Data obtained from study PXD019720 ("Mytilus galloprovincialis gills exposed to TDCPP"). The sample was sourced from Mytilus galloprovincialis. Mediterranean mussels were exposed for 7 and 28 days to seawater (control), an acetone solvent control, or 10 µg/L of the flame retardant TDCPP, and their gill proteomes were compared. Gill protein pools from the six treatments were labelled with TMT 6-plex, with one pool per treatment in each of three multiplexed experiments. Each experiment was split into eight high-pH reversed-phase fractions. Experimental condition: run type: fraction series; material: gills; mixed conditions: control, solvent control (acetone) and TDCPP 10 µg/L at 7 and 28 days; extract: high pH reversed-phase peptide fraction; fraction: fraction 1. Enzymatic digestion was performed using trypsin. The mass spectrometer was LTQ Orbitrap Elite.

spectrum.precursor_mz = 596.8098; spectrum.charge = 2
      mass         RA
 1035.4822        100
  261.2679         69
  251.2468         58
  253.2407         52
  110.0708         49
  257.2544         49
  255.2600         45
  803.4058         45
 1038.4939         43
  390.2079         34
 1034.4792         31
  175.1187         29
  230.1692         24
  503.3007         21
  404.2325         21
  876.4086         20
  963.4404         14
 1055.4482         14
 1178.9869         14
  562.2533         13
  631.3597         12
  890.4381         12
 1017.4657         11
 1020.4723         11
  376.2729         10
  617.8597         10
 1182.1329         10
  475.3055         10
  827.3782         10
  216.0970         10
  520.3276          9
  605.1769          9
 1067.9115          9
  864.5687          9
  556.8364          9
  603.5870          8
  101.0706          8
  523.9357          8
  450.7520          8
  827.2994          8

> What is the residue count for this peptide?
The peptide is 9 residues long.

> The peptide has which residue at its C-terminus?
Arginine, i.e. R.

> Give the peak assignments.
y1 +R 175.1187
y3 +SQ 390.2079
y5 +GD 562.2533
y8 +SVQ 876.4086
b2 +(tmt)-SS 404.2325
b3 +V 503.3007
b4 +Q 631.3597
b6 +GD 803.4058
b7 +S 890.4381
a3 475.3055
imm Q 101.0706
whole tag 230.1692

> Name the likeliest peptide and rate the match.
(tmt)-SSVQGDSQR (secure)

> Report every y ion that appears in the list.
y1, y3, y5 and y8.

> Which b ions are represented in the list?
b2, b3, b4, b6 and b7.

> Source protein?
Uncharacterized protein (MGAL_10B062647, A0A8B6H3C7), residues 460 to 468.

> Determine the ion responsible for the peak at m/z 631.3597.
m/z 631.3597 is b4: the first 4 residues (SSVQ), charge 1+.